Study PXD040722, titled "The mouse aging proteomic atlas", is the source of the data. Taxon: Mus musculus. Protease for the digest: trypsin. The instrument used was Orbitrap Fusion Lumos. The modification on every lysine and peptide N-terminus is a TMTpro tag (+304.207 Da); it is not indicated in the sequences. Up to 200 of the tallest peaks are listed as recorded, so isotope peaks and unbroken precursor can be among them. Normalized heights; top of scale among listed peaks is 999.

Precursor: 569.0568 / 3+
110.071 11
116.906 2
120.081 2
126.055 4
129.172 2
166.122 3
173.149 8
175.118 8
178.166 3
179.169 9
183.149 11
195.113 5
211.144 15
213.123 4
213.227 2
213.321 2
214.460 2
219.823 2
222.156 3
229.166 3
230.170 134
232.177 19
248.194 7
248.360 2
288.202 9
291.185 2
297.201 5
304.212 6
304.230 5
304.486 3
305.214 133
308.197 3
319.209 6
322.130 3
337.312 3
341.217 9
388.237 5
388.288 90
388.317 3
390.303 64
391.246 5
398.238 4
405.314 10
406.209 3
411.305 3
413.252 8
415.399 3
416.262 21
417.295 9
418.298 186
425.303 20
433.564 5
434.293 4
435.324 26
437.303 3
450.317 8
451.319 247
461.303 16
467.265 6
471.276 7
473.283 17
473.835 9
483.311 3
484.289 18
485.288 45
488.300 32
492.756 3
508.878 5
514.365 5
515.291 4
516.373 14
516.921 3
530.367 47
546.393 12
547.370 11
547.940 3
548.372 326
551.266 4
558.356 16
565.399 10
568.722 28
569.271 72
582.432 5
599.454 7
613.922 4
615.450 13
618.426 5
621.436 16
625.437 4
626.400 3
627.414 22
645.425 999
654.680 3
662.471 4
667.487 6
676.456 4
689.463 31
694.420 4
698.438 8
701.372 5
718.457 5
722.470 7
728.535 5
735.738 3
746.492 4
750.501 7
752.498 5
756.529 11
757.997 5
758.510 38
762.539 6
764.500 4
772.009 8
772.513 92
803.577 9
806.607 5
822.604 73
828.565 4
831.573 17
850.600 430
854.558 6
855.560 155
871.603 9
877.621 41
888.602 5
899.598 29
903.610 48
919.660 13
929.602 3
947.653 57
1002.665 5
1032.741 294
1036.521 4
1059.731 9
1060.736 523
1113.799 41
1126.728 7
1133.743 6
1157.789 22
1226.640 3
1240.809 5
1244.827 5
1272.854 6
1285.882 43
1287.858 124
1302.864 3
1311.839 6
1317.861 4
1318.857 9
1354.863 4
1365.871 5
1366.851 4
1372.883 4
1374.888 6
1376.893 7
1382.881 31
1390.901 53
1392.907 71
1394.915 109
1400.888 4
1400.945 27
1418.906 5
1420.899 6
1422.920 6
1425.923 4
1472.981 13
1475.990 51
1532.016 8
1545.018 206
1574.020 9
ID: LKPLPPK (very high, 99%)
PTMs: only the fixed ones
Formula: C63[13C]21H144N12[15N]6O17
Theoretical neutral mass: 1704.1483 Da
Error: +0.1 ppm
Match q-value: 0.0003
Protein: Titin (Ttn, A2ASS6)
Identified fragments: y1 (451.32) | y2 (548.37) | y3 (645.43) | y4 (758.51) | y5 (855.56) | y6 (1287.86) | b1 (418.30) | b2 (850.60) | b3 (947.65) | b4 (1060.74) | b5 (1157.79) | y1-17 (434.29) | y3-18 (627.41) | a1 (390.30) | a2 (822.60) | a3 (919.66) | a4 (1032.74) | internal PL-28 (183.15) | internal PP (195.11) | internal PL (211.14) | internal PLP (308.20) | intact tag (305.21)